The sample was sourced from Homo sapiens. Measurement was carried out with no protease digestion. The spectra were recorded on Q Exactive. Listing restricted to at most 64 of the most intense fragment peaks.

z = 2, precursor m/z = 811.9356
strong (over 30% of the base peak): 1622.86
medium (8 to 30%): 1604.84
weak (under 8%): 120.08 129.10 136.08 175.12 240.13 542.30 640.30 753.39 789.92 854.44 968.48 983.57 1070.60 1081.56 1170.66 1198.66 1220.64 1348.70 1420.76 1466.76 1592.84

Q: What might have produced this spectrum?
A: GSLQRLNTLSQYSR (0.99)

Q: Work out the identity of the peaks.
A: 136.08 [imm Y] | 175.12 [y1] | 240.13 [b3-H2O] | 542.30 [b5] | 640.30 [y5] | 753.39 [y6] | 854.44 [y7] | 968.48 [y8] | 983.57 [b9] | 1070.60 [b10] | 1081.56 [y9] | 1170.66 [a11] | 1198.66 [b11] | 1220.64 [y10-NH3] | 1348.70 [y11-NH3] | 1622.86 [prec]